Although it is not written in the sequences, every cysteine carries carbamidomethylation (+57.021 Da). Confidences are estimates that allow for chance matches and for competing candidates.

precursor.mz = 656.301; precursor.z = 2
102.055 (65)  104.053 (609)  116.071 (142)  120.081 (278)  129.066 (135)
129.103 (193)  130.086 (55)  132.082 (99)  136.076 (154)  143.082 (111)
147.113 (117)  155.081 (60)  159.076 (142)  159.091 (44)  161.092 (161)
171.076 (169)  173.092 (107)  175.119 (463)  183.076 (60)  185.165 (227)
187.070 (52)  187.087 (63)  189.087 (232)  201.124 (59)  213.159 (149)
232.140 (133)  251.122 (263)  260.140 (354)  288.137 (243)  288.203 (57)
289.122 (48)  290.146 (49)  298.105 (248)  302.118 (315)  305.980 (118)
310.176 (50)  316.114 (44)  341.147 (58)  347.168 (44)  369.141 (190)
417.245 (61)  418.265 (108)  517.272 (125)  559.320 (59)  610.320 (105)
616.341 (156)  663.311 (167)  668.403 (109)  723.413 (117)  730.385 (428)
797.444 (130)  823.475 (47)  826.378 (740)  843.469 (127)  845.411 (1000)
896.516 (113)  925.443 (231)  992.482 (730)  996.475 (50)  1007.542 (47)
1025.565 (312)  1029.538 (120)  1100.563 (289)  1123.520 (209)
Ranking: {"EADAVYMDELR": "99%"}
Mods: none | Explained intensity: 28% | Cleavages seen: 7 of 10 | Taxon: Clostridioides difficile
Peak annotations: 826.378: y6 | 104.053: imm(M) | 175.119: y1 | 298.105: b3-H2O | 925.443: y7 | 369.141: b4-H2O | 663.311: y5 | 136.076: imm(Y) | 173.092: a2 | 102.055: a1 | 417.245: y3 | 183.076: b2-H2O | 288.203: y2 | 996.475: y8 | 316.114: b3

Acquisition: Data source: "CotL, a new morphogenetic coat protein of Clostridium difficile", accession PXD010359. Material from Clostridioides difficile 630 was analysed. Experimental condition: strain: 630; material: spores; extract: total spore proteins, urea 8 M. The enzyme used for digestion was trypsin. Fragmentation by HCD; spectra measured on Q Exactive HF.